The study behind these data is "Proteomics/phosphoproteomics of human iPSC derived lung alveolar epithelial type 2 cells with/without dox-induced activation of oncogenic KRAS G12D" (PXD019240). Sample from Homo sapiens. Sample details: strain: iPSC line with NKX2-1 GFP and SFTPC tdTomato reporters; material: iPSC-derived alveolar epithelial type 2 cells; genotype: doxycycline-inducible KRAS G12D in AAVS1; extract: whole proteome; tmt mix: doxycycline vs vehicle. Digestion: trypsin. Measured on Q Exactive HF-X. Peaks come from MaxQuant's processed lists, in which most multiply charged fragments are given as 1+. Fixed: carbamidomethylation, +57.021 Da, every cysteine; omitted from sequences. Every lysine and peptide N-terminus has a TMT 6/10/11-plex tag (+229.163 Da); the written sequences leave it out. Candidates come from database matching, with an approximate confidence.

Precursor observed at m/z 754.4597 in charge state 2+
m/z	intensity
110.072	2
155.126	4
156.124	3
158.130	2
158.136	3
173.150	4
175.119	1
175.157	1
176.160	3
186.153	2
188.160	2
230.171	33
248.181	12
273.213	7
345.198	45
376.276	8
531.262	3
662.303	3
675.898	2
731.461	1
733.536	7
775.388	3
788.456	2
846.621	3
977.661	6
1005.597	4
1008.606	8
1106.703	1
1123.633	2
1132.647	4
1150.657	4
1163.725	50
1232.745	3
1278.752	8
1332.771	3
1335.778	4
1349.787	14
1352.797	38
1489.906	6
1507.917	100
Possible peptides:
1. N[Deamidated]GEMIKK | high, 99%
PTMs: deamidation on N1
Theoretical neutral mass: 1506.9048 Da
Order not shown by the fragments: none
Assigned peaks:
mz,ion
230.171,tag ion
345.198,b1
376.276,y1
531.262,b3
662.303,b4
733.536,y2
775.388,b5
846.621,y3
977.661,y4
1106.703,y5
1132.647,b6
1163.725,y6
1507.917,precursor